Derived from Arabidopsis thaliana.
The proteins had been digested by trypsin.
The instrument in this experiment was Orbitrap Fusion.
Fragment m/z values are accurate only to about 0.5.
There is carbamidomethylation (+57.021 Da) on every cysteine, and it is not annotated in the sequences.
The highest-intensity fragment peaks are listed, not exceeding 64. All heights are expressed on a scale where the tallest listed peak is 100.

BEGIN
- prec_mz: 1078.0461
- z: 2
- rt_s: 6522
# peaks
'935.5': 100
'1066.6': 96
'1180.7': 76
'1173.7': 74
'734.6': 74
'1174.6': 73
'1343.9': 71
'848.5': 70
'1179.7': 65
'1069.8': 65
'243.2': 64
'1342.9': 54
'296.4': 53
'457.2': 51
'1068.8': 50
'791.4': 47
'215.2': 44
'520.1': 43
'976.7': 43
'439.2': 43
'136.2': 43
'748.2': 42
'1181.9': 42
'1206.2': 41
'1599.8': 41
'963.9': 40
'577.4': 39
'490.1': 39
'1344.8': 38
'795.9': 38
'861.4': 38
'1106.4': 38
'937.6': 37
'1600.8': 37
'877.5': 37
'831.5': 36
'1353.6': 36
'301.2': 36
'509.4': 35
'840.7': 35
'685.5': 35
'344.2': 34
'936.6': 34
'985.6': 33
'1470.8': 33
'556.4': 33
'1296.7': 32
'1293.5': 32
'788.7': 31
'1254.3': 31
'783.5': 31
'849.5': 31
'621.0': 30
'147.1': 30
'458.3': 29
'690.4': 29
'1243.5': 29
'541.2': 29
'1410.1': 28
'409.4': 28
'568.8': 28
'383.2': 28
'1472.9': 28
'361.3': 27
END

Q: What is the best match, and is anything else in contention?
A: ELVDVEQYLMSGTLSEITK (99%)

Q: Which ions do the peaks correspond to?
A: 147.1 = y(1), 361.3 = y(3), 577.4 = y(5), 690.4 = y(6), 791.4 = y(7), 848.5 = y(8), 935.5 = y(9), 1066.6 = y(10), 1179.7 = y(11), 1342.9 = y(12), 1470.8 = y(13), 1599.8 = y(14), 243.2 = b(2), 457.2 = b(4), 556.4 = b(5), 685.5 = b(6), 439.2 = b(4)-H2O, 215.2 = a(2), 1068.8 = precursor-H2O++, 136.2 = Imm-Y, 849.5 = y(8) M+1, 936.6 = y(9) M+1, 1600.8 = y(14) M+1

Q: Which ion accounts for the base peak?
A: It is y(9) at m/z 935.5: the last 9 residues (SGTLSEITK), charge 1+.